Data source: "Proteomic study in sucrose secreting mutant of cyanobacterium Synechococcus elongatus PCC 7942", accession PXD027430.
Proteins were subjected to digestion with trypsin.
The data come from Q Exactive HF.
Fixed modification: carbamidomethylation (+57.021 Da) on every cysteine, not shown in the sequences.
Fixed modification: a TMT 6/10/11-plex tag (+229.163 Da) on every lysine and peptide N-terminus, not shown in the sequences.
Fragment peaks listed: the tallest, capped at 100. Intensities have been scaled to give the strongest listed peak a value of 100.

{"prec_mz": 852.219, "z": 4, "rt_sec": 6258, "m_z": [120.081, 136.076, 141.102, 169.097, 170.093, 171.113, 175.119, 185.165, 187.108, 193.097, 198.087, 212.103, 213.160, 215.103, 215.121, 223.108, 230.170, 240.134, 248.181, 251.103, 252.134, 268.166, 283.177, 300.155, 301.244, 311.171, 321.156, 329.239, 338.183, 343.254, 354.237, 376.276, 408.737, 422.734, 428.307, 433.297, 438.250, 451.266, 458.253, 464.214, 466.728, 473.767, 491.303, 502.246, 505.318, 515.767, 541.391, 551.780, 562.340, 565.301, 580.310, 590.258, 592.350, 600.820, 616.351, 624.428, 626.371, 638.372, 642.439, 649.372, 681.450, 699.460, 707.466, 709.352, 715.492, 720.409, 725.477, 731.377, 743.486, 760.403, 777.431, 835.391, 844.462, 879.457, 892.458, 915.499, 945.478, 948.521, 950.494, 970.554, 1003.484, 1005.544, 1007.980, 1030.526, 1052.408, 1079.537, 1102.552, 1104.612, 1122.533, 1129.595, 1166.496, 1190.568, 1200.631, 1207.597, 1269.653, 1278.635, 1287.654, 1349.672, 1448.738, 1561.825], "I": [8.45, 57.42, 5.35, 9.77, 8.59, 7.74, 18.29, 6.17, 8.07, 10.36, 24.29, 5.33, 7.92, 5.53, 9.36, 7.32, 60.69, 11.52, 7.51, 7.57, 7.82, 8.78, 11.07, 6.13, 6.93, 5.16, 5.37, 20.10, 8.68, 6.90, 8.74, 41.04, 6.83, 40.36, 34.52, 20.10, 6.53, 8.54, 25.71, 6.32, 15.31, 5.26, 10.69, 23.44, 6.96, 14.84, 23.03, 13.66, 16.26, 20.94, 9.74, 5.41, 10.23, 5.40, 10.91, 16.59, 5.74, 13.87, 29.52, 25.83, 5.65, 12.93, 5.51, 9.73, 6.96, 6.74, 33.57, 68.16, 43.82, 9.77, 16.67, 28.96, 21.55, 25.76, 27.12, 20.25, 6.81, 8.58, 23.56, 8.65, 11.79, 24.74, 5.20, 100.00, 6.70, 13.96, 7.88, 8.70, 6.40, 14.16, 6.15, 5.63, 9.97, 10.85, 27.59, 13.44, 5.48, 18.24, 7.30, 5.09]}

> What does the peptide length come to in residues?
It contains 31 residues.

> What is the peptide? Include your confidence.
VVITTPPGPDGSLNPAVLVAAQEAGIEEIYR (prob. 99%)

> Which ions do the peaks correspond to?
- imm(Y), 136.08
- y1+, 175.12
- intact tag, 230.17
- internal-PPG, 252.13
- internal-PAV, 268.17
- internal-TTP, 300.16
- a1+, 301.24
- y2-NH3+, 321.16
- b1+, 329.24
- y2+, 338.18
- b2+, 428.31
- y3+, 451.27
- internal-PPGPD, 464.21
- b3+, 541.39
- y4+, 580.31
- b4-H2O+, 624.43
- b4+, 642.44
- y5+, 709.35
- a5+, 715.49
- b5-H2O+, 725.48
- b5+, 743.49
- y7+, 879.46
- y8+, 950.49
- y9+, 1079.54
- y10-NH3+, 1190.57
- y10+, 1207.60
- y11+, 1278.64
- y12+, 1349.67
- y13+, 1448.74
- y14+, 1561.83

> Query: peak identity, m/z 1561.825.
The annotation at m/z 1561.825 is y14+, which stands for the last 14 residues (LVAAQEAGIEEIYR), charge 1+.